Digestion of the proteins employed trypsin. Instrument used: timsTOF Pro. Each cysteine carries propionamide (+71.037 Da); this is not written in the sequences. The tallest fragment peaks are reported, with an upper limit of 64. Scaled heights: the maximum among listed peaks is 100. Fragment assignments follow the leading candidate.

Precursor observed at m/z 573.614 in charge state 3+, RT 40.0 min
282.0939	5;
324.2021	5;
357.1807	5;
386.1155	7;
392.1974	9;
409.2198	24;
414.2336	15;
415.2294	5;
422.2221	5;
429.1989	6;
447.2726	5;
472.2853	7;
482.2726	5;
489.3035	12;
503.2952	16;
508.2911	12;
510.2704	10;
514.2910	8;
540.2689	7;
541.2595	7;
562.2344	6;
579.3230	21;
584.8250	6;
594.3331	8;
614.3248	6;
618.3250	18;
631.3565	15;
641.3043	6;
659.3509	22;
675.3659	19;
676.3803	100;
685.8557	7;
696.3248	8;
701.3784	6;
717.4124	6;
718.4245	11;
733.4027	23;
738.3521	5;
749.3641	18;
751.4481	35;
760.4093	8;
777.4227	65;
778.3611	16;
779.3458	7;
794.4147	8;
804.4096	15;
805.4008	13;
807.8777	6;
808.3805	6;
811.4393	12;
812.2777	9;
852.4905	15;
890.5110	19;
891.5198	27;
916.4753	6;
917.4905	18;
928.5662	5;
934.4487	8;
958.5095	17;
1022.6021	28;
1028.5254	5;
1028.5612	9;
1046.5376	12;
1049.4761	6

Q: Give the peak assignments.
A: 386.1155 b3-NH3, 392.1974 y3-NH3, 409.2198 y3, 508.2911 y4, 514.2910 y9 2+, 562.2344 b10-NH3 2+, 579.3230 y5, 659.3509 y6-NH3, 676.3803 y6, 760.4093 y7-NH3, 777.4227 y7, 812.2777 b7-NH3, 890.5110 y8

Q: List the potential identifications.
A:
* NNCMASHLTPAVYAR - 99%

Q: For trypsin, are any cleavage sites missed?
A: The peptide contains none.

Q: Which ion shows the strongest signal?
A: The signal at m/z 676.3803 corresponds to y6, namely the last 6 residues (PAVYAR), charge 1+.

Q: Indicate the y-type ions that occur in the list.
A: y3, y4, y5, y6, y7, y8 and y9.

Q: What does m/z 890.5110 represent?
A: m/z: 890.5110 | Ion: y8 | Description: the last 8 residues (LTPAVYAR), charge 1+